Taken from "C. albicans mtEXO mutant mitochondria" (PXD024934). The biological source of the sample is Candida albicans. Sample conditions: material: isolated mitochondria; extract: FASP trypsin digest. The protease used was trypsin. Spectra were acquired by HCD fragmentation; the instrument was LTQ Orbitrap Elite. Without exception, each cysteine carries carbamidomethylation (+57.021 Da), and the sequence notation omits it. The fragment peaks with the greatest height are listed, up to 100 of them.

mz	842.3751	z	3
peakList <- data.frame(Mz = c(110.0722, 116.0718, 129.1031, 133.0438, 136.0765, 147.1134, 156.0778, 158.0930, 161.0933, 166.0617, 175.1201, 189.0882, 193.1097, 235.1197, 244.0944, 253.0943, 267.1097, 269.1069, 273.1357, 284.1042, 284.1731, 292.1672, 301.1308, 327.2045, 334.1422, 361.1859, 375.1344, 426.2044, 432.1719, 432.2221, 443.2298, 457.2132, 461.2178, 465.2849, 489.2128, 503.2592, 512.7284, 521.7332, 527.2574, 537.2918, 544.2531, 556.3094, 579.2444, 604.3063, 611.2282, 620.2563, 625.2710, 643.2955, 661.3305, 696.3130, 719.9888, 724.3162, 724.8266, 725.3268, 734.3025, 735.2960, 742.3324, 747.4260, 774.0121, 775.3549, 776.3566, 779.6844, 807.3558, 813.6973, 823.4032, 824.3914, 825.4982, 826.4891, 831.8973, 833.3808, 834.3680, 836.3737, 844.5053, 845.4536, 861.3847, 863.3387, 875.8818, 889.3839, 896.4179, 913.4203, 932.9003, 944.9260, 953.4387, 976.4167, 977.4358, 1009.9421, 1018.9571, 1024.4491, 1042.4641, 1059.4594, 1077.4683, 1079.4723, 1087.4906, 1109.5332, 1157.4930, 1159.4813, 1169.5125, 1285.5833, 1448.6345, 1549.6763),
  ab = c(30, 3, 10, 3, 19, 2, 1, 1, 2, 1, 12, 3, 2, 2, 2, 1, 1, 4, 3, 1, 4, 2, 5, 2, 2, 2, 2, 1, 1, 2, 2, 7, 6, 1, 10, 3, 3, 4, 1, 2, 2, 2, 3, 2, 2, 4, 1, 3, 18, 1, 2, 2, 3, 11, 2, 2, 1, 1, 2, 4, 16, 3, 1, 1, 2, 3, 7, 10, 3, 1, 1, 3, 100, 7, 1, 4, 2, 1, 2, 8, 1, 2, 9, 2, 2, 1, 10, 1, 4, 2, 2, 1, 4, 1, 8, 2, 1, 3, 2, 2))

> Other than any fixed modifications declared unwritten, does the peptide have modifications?
Modifications to report: none.

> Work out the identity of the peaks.
y1 +R: 175.1201
y3 +GE: 361.1859
y4 +A: 432.2221
y5 +A: 503.2592
y6 +T: 604.3063
y7 +G: 661.3305
y8 +D: 776.3566
y9 +H: 913.4203
y9(2+): 457.2132
y10 +E: 1042.4641
y10(2+): 521.7332
y11 +D: 1157.4930
y11(2+): 579.2444
y12 +K: 1285.5833
y12(2+): 643.2955
y13 +Y: 1448.6345
y13(2+): 724.8266
y14(2+) +T: 775.3549
y15(2+) +L: 831.8973
y16(2+) +E: 896.4179
y17(2+) +N: 953.4387
y18(2+) +M: 1018.9571
y19(2+) +H: 1087.4906
y19(3+): 725.3268
y20(3+) +Y: 779.6844
b2 +ST: 189.0882
b4 +YH: 489.2128
b5 +M: 620.2563
b6 +N: 734.3025
b7 +E: 863.3387
b7(2+): 432.1719
b8 +L: 976.4167
b9 +T: 1077.4683
b12(2+) +YKD: 742.3324
b15(2+) +EHD: 932.9003
y1-NH3: 158.0930
y10-H2O: 1024.4491
y10-H2O(2+): 512.7284
y17-NH3(2+): 944.9260
y18-H2O(2+): 1009.9421
b3-H2O: 334.1422
b9-H2O: 1059.4594
a2: 161.0933
a4: 461.2178
precursor-H2O(3+): 836.3737
int NE: 244.0944
int HD: 253.0943
int EH: 267.1097
int HM: 269.1069
int YH-CO: 273.1357
int YK: 292.1672
int YH: 301.1308
int MNE: 375.1344
imm H: 110.0722
imm Y: 136.0765

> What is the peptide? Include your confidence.
STYHMNELTYKDEHDGTAAGER (prob. 99%)